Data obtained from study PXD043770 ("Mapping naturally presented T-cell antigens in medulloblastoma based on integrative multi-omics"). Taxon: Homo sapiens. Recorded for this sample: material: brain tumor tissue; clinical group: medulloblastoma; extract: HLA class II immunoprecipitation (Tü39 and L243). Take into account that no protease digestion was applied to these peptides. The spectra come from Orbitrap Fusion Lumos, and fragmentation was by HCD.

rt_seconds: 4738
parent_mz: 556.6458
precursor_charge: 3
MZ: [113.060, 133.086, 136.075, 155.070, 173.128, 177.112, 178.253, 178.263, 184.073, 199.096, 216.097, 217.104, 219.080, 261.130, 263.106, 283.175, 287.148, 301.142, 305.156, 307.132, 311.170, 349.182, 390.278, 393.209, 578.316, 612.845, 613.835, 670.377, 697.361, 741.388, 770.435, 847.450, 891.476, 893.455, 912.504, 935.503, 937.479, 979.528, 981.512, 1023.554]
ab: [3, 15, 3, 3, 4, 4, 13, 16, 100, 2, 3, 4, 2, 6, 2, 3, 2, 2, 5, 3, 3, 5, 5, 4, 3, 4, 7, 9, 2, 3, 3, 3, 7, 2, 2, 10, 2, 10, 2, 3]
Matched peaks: 912.504 (y7); 578.316 (y10 2+); 613.835 (y11 2+); 670.377 (y12 2+); 770.435 (y14 2+); 216.097 (b3); 311.170 (b4-H2O); 136.075 (Imm-Y)
Sequences that fit: {"GASILATAANLLRHYP": "high"}
PTMs: none
Calculated monoisotopic mass: 1666.9155 Da
Intensity explained: 12%
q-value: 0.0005
Source protein: Transmembrane protein 127 (TMEM127, O75204)
Protein positions: 185-200
Stretches of unproven order: G1-A2, T7-A9, N10-P16